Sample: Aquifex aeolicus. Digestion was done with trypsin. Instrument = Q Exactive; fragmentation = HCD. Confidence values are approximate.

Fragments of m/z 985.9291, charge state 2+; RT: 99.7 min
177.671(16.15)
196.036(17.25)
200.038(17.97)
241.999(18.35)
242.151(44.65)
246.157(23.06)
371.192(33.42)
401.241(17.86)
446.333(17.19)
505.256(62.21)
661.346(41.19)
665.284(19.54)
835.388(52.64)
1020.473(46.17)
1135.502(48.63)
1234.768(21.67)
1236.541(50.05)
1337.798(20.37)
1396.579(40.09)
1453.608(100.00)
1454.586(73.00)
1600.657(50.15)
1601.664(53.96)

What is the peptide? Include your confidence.
1) AGIEFGC(+57.02)TDGQC(+57.02)GVC(+57.02)IAR (confident)

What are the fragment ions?
246.157 is y2, 835.388 is y7, 1020.473 is y9, 1135.502 is y10, 1236.541 is y11, 1396.579 is y12, 1453.608 is y13, 1600.657 is y14, 242.151 is b3, 371.192 is b4, 1601.664 is y14 13C

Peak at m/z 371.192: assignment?
The ion b4 gives the peak at m/z 371.192; it corresponds to the first 4 residues (AGIE), charge 1+.